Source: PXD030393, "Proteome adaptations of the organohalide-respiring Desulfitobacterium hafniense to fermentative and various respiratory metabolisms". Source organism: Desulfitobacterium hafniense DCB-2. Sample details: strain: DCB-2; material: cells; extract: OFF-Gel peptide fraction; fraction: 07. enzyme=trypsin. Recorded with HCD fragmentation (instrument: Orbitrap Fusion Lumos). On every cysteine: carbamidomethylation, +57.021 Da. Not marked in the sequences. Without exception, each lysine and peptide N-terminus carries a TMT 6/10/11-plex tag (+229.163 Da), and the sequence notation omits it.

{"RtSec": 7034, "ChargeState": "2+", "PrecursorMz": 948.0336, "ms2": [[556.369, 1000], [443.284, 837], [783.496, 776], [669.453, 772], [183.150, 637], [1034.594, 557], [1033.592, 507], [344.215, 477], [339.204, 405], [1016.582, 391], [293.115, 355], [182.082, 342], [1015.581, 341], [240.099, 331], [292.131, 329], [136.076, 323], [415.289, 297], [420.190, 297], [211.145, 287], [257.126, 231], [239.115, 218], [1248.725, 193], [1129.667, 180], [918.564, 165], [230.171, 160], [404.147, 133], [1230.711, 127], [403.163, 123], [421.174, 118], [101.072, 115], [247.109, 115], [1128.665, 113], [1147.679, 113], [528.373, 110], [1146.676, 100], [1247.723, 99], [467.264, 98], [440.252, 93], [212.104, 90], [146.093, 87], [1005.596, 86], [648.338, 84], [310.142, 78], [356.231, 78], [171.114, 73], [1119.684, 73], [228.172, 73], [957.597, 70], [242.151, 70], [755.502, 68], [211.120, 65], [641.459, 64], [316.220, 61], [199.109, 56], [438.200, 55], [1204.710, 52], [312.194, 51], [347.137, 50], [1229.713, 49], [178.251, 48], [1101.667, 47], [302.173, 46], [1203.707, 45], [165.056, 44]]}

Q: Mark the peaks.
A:
182.082  y(1)
310.142  y(2)
438.200  y(3)
648.338  y(5)
344.215  b(1)
443.284  b(2)
556.369  b(3)
669.453  b(4)
783.496  b(5)
1033.592  b(7)
1146.676  b(8)
1247.723  b(9)
292.131  y(2)-H2O
293.115  y(2)-NH3
420.190  y(3)-H2O
421.174  y(3)-NH3
1015.581  b(7)-H2O
1128.665  b(8)-H2O
1229.713  b(9)-H2O
316.220  a(1)
415.289  a(2)
528.373  a(3)
641.459  a(4)
755.502  a(5)
1005.596  a(7)
171.114  int. TP-CO
183.150  int. PI-CO
199.109  int. TP
211.145  int. PI
242.151  int. IQ
257.126  int. QQ
302.173  int. SIT
312.194  int. ITP
339.204  int. PIQ
440.252  int. TPIQ
467.264  int. PIQQ
101.072  imm Q
136.076  imm Y
230.171  intact tag
1016.582  b(7)-H2O iso1
1034.594  b(7) iso1
1147.679  b(8) iso1

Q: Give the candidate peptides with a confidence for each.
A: NVLLNYSITPIQQY, 99%

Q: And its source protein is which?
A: HTH OST-type domain-containing protein (Dhaf_2652, B8FW66), residues 53 to 66.